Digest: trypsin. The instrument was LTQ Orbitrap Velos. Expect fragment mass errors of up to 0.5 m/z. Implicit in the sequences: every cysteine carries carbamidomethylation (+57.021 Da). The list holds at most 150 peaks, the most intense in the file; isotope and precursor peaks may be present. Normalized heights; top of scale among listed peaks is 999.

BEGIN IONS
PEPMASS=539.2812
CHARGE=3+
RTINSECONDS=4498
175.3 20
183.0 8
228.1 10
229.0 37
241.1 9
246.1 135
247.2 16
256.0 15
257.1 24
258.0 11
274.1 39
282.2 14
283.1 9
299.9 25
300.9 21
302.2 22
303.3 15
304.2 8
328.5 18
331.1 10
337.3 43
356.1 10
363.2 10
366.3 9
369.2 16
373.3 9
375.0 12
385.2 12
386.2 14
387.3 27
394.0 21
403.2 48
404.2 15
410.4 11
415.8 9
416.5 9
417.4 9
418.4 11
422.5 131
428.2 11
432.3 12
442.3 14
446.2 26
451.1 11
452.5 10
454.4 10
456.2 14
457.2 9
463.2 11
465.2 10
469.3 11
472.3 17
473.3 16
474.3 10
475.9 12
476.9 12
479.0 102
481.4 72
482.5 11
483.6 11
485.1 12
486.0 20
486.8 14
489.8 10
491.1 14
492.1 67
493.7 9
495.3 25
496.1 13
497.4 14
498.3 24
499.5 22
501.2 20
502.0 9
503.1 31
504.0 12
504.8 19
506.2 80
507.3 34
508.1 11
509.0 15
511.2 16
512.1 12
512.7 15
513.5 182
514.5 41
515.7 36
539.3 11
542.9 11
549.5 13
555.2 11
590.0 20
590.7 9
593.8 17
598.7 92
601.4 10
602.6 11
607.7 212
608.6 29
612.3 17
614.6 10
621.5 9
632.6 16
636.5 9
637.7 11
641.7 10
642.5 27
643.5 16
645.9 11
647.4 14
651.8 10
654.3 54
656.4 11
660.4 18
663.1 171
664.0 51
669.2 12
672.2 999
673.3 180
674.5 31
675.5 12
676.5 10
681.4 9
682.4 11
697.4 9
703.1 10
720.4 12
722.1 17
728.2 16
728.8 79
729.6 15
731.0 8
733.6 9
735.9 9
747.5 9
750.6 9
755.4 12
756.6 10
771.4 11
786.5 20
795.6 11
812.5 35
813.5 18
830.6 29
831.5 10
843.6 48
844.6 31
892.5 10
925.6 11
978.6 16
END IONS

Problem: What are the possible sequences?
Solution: CLEEQLGLCPLKR, 0.99

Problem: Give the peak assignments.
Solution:
175.3,y1
246.1,a2
274.1,b2
337.3,y5²⁺
387.3,b6²⁺
394.0,y6²⁺
403.2,b3
404.2,b3 iso1
422.5,y7²⁺
479.0,y8²⁺
513.5,y4
514.5,y4 iso1
598.7,y10-H2O²⁺ or y10-NH3²⁺
607.7,y10²⁺
663.1,y11-H2O²⁺
672.2,y11²⁺
812.5,b7-H2O
813.5,b7-H2O iso1
830.6,b7
831.5,b7 iso1
843.6,y7
844.6,y7 iso1

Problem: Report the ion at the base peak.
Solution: m/z 672.2 is due to y11²⁺, that is, the last 11 residues (EEQLGLCPLKR), charge 2+.

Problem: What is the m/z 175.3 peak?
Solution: The ion at m/z 175.3 is y1, corresponding to the last residue (R), charge 1+.